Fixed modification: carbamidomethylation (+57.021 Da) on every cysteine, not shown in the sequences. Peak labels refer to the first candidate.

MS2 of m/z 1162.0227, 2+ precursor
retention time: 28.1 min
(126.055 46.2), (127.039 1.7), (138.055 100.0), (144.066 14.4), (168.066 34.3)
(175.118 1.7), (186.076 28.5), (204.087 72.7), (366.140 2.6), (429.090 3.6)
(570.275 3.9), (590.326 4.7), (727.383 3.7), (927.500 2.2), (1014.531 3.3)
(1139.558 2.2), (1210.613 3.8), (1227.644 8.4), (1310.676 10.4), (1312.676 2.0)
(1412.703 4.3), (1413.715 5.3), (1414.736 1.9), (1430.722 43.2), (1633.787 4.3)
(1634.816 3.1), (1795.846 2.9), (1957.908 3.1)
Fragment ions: HexNAc fragment 138.055, HexNAc fragment 144.066, HexNAc-2H2O 168.066, y1 175.118, HexNAc-H2O 186.076, HexNAc 204.087, HexHexNAc 366.140, y5 590.326, y6 727.383, y8 927.500, y9 1014.531, Y0 1227.644, Y1 1430.722, Y2 1633.787, Y3 1795.846, Y4 1957.908
Putative peptide: VN(HexNAc3Hex3)SSLHSQISR
Estimated confidence: 90%
PTMs: an N-glycan of composition HexNAc3Hex3 on N2 | Chemical formula: C92H155N21O48 | Theoretical neutral mass: 2322.0333 Da | Species: Mus musculus | Residues the ladder does not order: V1-N2, S4-L5, S7-S10

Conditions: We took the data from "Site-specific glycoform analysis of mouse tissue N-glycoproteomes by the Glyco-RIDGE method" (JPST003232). The sample derives from Mus musculus. Tissue proteins digested, glycopeptides enriched and desialylated (sialidase), optionally fractionated on ODS; analysed on monolithic column nanoLC with LTQ Orbitrap Velos, data-dependent HCD. Sample details: material: stomach. Proteins were cut into peptides with trypsin. Acquired on LTQ Orbitrap Velos.